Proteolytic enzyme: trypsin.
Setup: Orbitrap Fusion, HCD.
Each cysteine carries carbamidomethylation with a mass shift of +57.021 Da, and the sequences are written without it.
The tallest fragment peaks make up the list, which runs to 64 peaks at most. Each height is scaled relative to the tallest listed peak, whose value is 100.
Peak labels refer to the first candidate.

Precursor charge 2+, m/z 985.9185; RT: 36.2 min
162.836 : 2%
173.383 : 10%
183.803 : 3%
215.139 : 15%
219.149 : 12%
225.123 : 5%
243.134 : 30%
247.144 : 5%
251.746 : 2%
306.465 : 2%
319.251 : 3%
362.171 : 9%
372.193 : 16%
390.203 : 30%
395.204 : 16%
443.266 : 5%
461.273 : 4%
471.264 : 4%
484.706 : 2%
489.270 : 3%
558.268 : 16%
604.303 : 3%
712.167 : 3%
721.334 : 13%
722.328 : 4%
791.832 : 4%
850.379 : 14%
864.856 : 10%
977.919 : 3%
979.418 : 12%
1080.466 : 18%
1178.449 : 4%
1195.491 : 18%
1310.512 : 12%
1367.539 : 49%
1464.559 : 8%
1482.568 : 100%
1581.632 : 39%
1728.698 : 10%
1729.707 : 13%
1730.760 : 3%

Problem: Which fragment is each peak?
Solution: y3 +GYR 395.204; y4 +Y 558.268; y5 +Y 721.334; y6 +E 850.379; y7 +E 979.418; y8 +T 1080.466; y9 +D 1195.491; y10 +D 1310.512; y11 +G 1367.539; y12 +D 1482.568; y13 +V 1581.632; y14 +F 1728.698; y14++ 864.856; b2 +EL 243.134; b3 +F 390.203; b4 +V 489.270; b5 +D 604.303; y12-H2O 1464.559; b2-H2O 225.123; b3-H2O 372.193; b4-H2O 471.264; a2 215.139; a4 461.273; int(FV-CO) 219.149; int(FV) 247.144; int(FVD) 362.171; y14 iso1 1729.707

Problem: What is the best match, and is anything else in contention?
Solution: ELFVDGDDTEEYYGYR
Estimated probability: 99%
Other possibilities: none